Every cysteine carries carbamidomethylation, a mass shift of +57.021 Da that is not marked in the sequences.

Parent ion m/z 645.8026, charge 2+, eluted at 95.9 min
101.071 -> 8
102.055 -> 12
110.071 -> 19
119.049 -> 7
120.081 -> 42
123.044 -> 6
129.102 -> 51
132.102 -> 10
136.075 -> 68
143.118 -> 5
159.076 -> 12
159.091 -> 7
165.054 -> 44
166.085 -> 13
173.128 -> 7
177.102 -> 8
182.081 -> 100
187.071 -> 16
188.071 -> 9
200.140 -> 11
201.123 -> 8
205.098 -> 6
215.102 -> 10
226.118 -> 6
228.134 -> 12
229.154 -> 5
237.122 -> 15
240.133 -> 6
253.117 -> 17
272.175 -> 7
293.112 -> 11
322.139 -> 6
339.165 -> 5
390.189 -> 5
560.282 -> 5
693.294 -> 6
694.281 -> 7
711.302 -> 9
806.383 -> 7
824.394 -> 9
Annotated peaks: {"101.071": "immonium Q", "120.081": "immonium F", "136.075": "immonium Y", "159.076": "int. DA-28", "177.102": "int. GF-28", "182.081": "y1", "187.071": "int. DA", "200.140": "int. NI-28", "205.098": "int. GF", "215.102": "int. VD", "228.134": "int. NI", "237.122": "a2", "253.117": "y2", "322.139": "b3", "693.294": "b6-18", "694.281": "b6-17", "711.302": "b6", "806.383": "b7-18", "824.394": "b7"}
Rank 1: TYGFQNIVDAY (confidence 99%)
Chemical formula: C60H83N13O19; Error: -1.7 ppm; Explained intensity: 60%; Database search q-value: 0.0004; Source protein: V-type proton ATPase 116 kDa subunit a 1 (ATP6V0A1, Q93050); Protein positions: 371-381; Protein's organism: Homo sapiens; Residues whose order the peaks leave open: T1-G3, F4-N6, V8-D9

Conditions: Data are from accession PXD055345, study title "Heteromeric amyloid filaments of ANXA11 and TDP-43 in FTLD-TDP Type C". The sample material stems from Homo sapiens. Conditions of this sample: material: prefrontal cortex, sarkosyl-insoluble filament extract; clinical group: FTLD-TDP type C; extract: sarkosyl-insoluble, chymotrypsin digest; fraction: 5. Digestion: chymotrypsin. Instrument used: Q Exactive Plus. Fragmentation used: HCD.